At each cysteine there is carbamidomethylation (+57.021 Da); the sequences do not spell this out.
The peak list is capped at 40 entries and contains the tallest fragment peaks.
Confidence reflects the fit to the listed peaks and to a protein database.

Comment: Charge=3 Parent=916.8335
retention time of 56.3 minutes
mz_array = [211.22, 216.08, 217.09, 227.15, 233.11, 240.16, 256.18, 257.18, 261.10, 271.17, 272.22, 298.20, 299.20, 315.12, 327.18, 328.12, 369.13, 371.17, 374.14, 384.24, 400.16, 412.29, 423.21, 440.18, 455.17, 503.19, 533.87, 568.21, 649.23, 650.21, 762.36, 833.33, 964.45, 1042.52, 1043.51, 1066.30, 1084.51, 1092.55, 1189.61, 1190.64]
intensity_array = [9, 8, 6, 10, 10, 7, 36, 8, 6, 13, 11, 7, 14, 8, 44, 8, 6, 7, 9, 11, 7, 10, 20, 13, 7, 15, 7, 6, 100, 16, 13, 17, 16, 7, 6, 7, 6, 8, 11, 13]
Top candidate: RGQTLNALETLTQLALNRYPGQYK [possible, 60%]
Marked peaks:
371.17,b7++
833.33,y14++
1084.51,b10

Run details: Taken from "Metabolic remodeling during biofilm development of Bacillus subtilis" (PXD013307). The sample analysed here came from Bacillus subtilis subsp. subtilis NCIB 3610 = ATCC 6051 = DSM 10. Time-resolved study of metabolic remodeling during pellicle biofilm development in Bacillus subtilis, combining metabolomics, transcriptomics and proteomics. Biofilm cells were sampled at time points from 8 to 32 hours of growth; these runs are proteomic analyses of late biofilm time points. Sample conditions: strain: NCIB 3610; material: pellicle biofilm cells; time: 28 h. The sample was digested using trypsin. Fragmentation used: HCD. Low-resolution MS/MS; allow 0.5 m/z on fragment masses.